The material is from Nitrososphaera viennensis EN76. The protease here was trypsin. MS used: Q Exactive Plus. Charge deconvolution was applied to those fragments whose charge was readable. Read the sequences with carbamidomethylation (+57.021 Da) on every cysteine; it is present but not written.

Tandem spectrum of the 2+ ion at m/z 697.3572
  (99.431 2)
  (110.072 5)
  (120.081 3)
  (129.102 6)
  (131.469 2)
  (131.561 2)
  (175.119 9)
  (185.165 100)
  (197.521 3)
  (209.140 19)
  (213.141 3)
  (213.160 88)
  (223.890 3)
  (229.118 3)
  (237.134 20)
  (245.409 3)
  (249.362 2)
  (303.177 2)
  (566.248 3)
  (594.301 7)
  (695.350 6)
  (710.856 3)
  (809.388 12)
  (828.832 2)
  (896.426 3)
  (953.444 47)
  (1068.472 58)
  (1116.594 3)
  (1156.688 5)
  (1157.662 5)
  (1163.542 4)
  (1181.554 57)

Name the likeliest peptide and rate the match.
IVIDGSNTSGFQR
Est. probability: 0.99

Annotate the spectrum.
120.081 -> Imm-F; 175.119 -> y1; 185.165 -> a2; 213.160 -> b2; 229.118 -> int ID; 303.177 -> y2; 594.301 -> y5; 695.350 -> y6; 809.388 -> y7; 896.426 -> y8; 953.444 -> y9; 1068.472 -> y10; 1163.542 -> y11-H2O; 1181.554 -> y11

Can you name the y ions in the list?
y1, y2, y5, y6, y7, y8, y9, y10 and y11.

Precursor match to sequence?
The theoretical m/z is 697.3571, which gives an error of +0.1 ppm.

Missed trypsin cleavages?
The peptide contains none.

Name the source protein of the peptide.
Glutamyl-tRNA(Gln) amidotransferase subunit E (gatE, A0A060HG15), residues 132 to 144.